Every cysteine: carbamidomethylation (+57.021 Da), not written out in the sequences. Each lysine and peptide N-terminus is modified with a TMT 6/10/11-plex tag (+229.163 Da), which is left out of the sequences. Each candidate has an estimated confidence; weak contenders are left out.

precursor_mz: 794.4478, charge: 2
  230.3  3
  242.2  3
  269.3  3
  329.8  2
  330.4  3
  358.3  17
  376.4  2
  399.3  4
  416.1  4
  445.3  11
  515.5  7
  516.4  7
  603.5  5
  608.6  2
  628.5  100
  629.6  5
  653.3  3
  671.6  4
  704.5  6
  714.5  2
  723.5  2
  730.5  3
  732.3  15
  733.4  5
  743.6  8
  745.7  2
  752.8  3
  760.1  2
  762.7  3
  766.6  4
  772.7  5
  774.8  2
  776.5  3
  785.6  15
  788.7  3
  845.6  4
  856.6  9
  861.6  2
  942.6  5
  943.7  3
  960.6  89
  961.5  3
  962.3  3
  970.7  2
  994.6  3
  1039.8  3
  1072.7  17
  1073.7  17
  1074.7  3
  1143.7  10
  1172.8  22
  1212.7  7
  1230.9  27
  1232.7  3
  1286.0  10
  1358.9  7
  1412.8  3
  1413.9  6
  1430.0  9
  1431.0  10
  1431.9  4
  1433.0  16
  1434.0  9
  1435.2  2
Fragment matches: 515.5 [y4], 628.5 [y5 +L], 743.6 [y6 +D], 856.6 [y7 +L], 1072.7 [y9 +SE], 1143.7 [y10 +A], 1230.9 [y11 +S], 358.3 [b1 +Q], 445.3 [b2 +S], 516.4 [b3 +A], 603.5 [b4 +S], 732.3 [b5 +E], 845.6 [b6 +L], 960.6 [b7 +D], 1073.7 [b8 +L], 1172.8 [b9 +V], 1286.0 [b10 +L], 1413.9 [b11 +Q], 399.3 [y3-NH3], 1212.7 [y11-H2O], 714.5 [b5-H2O], 942.6 [b7-H2O], 330.4 [a1], 704.5 [a5], 785.6 [prec-H2O 2+], 629.6 [y5 iso1], 733.4 [b5 iso1], 961.5 [b7 iso1], 1074.7 [b8 iso1]
Match: QSASELDLVLQR
Reliability: 0.99
Modifications: only the fixed ones
Elemental formula: C65[13C]4H119N18[15N]O23
Error: -1.3 ppm
Intensity explained: 76%
Source protein: Vesicle transport protein USE1 (Use1, Q9CQ56)
Taxon: Mus musculus
Observed mass: 1586.881 Da
Order not fixed by the main ion series: none

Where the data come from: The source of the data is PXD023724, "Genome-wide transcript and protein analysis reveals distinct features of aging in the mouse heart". The material is from Mus musculus. Recorded for this sample: strain: Diversity Outbred; material: heart; mixed in run: 10 mice of ages 6, 12 and 18 months, both sexes. The sample was digested using trypsin. These are CID spectra acquired on Orbitrap Fusion. MS2 resolution: low (0.5 m/z tolerance).